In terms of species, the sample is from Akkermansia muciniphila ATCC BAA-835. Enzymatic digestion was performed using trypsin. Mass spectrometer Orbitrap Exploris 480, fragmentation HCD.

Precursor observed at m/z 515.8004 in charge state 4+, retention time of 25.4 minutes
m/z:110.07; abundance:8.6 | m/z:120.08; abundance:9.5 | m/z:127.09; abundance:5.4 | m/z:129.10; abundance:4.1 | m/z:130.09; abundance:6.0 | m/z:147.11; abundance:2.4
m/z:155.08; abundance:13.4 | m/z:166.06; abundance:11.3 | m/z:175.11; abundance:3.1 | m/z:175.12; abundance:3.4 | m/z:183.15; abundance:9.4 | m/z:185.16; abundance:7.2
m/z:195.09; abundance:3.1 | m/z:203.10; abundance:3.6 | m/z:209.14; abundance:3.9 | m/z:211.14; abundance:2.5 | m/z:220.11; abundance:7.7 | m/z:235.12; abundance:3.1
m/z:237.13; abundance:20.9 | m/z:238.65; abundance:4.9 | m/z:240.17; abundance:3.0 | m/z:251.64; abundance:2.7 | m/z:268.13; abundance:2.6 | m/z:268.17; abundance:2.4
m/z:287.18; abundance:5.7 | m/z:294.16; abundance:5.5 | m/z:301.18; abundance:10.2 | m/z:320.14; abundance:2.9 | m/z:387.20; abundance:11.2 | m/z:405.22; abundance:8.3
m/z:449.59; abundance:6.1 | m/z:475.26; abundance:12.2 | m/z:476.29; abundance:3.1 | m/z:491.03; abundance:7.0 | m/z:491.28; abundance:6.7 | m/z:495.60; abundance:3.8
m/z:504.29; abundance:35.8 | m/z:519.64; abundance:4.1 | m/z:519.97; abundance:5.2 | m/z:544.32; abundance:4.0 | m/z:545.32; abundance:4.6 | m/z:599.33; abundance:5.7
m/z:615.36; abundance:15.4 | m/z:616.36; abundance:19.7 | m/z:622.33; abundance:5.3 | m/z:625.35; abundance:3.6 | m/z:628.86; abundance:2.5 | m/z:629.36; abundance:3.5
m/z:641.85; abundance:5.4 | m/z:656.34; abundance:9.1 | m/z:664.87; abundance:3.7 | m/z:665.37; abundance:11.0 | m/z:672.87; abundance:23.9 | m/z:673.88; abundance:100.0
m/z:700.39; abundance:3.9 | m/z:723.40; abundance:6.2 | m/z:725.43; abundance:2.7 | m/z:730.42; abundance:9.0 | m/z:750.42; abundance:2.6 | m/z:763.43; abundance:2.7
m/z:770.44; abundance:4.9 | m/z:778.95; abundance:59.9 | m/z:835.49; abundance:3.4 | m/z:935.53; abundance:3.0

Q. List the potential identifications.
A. VHGPIPLPTRIEKFSVNR (confidence 99%)

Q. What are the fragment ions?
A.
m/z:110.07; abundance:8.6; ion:imm. H | m/z:120.08; abundance:9.5; ion:imm. F | m/z:127.09; abundance:5.4; ion:int. GP-28 | m/z:129.10; abundance:4.1; ion:unknown | m/z:130.09; abundance:6.0; ion:unknown | m/z:147.11; abundance:2.4; ion:unknown
m/z:155.08; abundance:13.4; ion:int. GP | m/z:166.06; abundance:11.3; ion:unknown | m/z:175.11; abundance:3.1; ion:unknown | m/z:175.12; abundance:3.4; ion:y1 | m/z:183.15; abundance:9.4; ion:int. PI-28 | m/z:185.16; abundance:7.2; ion:unknown
m/z:195.09; abundance:3.1; ion:int. HG | m/z:203.10; abundance:3.6; ion:unknown | m/z:209.14; abundance:3.9; ion:a2 | m/z:211.14; abundance:2.5; ion:int. PI | m/z:220.11; abundance:7.7; ion:unknown | m/z:235.12; abundance:3.1; ion:unknown
m/z:237.13; abundance:20.9; ion:b2 | m/z:238.65; abundance:4.9; ion:unknown | m/z:240.17; abundance:3.0; ion:unknown | m/z:251.64; abundance:2.7; ion:unknown | m/z:268.13; abundance:2.6; ion:unknown | m/z:268.17; abundance:2.4; ion:int. GPI
m/z:287.18; abundance:5.7; ion:unknown | m/z:294.16; abundance:5.5; ion:b3 | m/z:301.18; abundance:10.2; ion:b6^2+ | m/z:320.14; abundance:2.9; ion:unknown | m/z:387.20; abundance:11.2; ion:unknown | m/z:405.22; abundance:8.3; ion:int. HGPI
m/z:449.59; abundance:6.1; ion:y11^3+ | m/z:475.26; abundance:12.2; ion:y4 | m/z:476.29; abundance:3.1; ion:unknown | m/z:491.03; abundance:7.0; ion:y17^4+ | m/z:491.28; abundance:6.7; ion:y17^4+ isotope | m/z:495.60; abundance:3.8; ion:unknown
m/z:504.29; abundance:35.8; ion:b5 | m/z:519.64; abundance:4.1; ion:y13^3+ | m/z:519.97; abundance:5.2; ion:y13^3+ isotope | m/z:544.32; abundance:4.0; ion:unknown | m/z:545.32; abundance:4.6; ion:unknown | m/z:599.33; abundance:5.7; ion:unknown
m/z:615.36; abundance:15.4; ion:unknown | m/z:616.36; abundance:19.7; ion:unknown | m/z:622.33; abundance:5.3; ion:y5 | m/z:625.35; abundance:3.6; ion:y10^2+ | m/z:628.86; abundance:2.5; ion:unknown | m/z:629.36; abundance:3.5; ion:b17^3+
m/z:641.85; abundance:5.4; ion:unknown | m/z:656.34; abundance:9.1; ion:unknown | m/z:664.87; abundance:3.7; ion:y11-18^2+ | m/z:665.37; abundance:11.0; ion:y11-17^2+ | m/z:672.87; abundance:23.9; ion:unknown | m/z:673.88; abundance:100.0; ion:y11^2+
m/z:700.39; abundance:3.9; ion:unknown | m/z:723.40; abundance:6.2; ion:unknown | m/z:725.43; abundance:2.7; ion:int. PTRIEK | m/z:730.42; abundance:9.0; ion:y12^2+ | m/z:750.42; abundance:2.6; ion:y6 | m/z:763.43; abundance:2.7; ion:unknown
m/z:770.44; abundance:4.9; ion:unknown | m/z:778.95; abundance:59.9; ion:y13^2+ | m/z:835.49; abundance:3.4; ion:y14^2+ | m/z:935.53; abundance:3.0; ion:unknown